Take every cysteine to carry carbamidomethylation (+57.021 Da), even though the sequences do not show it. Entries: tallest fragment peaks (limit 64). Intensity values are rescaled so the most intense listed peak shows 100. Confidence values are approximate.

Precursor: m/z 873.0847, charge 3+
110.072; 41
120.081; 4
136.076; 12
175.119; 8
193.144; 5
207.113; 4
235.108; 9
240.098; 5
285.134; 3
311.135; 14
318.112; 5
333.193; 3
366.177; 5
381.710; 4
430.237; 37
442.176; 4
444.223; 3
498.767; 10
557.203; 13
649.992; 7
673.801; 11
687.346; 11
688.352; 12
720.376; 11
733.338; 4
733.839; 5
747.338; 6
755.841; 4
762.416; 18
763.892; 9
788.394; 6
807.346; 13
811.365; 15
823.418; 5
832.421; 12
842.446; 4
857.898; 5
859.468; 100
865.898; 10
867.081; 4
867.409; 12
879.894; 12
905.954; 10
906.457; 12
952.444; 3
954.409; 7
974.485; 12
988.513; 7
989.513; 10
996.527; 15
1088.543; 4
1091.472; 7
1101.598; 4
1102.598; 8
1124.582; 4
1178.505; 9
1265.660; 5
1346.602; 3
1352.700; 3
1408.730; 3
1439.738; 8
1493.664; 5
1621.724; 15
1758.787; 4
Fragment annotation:
175.119 → y1+ +R
762.416 → y6+
381.710 → y6++
859.468 → y7+ +P
430.237 → y7++
996.527 → y8+ +H
498.767 → y8++
1124.582 → y9+ +Q
1439.738 → y12+ +PAF
720.376 → y12++
763.892 → y13++ +S
832.421 → y14++ +H
905.954 → y15++ +F
974.485 → y16++ +H
1088.543 → y18++ +DI
240.098 → b2+ +(pyro)-QQ
311.135 → b3+ +A
442.176 → b4+ +M
557.203 → b5+ +D
807.346 → b7+ +IH
954.409 → b8+ +F
1091.472 → b9+ +H
1178.505 → b10+ +S
1346.602 → b12+ +PA
673.801 → b12++
1493.664 → b13+ +F
747.338 → b13++
1621.724 → b14+ +Q
811.365 → b14++
1758.787 → b15+ +H
879.894 → b15++
842.446 → y7-NH3+
823.418 → y14-H2O++
867.081 → prec-H2O+++
867.409 → prec-NH3+++
285.134 → internal HF
318.112 → internal AMD
366.177 → internal DIH
444.223 → internal PAFQ
110.072 → immonium H
120.081 → immonium F
906.457 → y15++ iso1
ID: (pyro)-QQAMDIHFHSPAFQHPPTEFIR (99%)
Mods: cyclisation to pyroglutamate on the N-terminus; Molecular formula: C120H169N33O32S; Calculated mass: 2616.2332 Da; Error: -0.4 ppm; Explained intensity: 78%; From protein: Clusterin (CLU, P10909); Residues: 255-276; Neutral mass: 2616.232 Da; Stretches of unproven order: Q1-Q2, P11-A12, P17-I21
Further peaks fit a co-eluting peptide: YAASSYLSLTPEQWK/2 at m/z 872.43, with b2+ 235.108, y2+ 333.193, y5+ 687.346, y6+ 788.394, y8+ 988.513, y9+ 1101.598

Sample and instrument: Origin (species): Homo sapiens. Conditions of this sample: material: saliva; clinical group: healthy; fraction: 2. Spectra were acquired by HCD fragmentation.